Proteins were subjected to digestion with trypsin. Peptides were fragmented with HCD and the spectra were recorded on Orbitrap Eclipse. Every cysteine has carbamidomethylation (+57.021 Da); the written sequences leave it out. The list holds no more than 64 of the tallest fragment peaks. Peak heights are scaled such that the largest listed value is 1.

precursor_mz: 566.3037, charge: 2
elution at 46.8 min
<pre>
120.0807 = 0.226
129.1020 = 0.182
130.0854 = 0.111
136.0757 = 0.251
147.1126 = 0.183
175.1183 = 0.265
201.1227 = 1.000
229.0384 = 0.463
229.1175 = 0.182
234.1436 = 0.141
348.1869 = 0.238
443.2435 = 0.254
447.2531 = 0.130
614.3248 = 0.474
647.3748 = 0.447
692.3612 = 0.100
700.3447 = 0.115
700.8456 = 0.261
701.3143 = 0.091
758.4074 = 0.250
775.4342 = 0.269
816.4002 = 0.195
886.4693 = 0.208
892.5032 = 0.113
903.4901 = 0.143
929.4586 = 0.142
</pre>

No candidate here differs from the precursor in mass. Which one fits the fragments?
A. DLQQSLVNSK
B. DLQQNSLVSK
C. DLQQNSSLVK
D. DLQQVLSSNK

Best fit: A
Match counts for b and y ions: 8 for A, 6 for B, 5 for C and 6 for D.

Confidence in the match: 99%
Fragment assignments: y1-H2O (129.1020) | y1-NH3 (130.0854) | y1 (147.1126) | a2 (201.1227) | b2 (229.1175) | y2 (234.1436) | y3 (348.1869) | y8-H2O 2+ (443.2435) | y4 (447.2531) | y6 (647.3748) | y7-NH3 (758.4074) | y7 (775.4342) | y8-NH3 (886.4693) | y8 (903.4901)